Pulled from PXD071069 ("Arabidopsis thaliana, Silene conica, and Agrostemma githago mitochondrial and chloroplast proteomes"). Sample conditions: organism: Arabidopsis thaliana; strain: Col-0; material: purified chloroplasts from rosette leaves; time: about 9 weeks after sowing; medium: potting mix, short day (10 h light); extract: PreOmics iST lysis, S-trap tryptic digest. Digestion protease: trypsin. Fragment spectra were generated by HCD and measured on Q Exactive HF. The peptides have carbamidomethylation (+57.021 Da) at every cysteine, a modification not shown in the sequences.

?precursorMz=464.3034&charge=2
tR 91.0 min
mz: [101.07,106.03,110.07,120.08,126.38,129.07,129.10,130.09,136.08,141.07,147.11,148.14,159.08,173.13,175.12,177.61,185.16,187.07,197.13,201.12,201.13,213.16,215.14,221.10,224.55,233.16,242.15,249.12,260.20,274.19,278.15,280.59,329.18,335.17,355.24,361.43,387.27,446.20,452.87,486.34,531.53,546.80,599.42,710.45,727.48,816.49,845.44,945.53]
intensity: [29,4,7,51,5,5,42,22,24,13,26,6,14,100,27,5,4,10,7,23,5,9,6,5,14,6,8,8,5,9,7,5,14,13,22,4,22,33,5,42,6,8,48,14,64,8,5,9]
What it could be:
1) SLQIVLVR	99%
Modifications: none
Monoisotopic mass: 926.5913 Da
Precursor mass error: +1.0 ppm
Intensity explained: 50%
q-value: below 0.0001
Observed mass: 926.592 Da
Residues whose order the peaks leave open: S1-L2
Matched peaks:
y1	175.12
y2	274.19
y3	387.27
y4	486.34
y5	599.42
y6	727.48
b2	201.12
b3	329.18
y6-NH3	710.45
a2	173.13
int. IV-CO	185.16
int. IV	213.16
int. LQ	242.15
Q immonium	101.07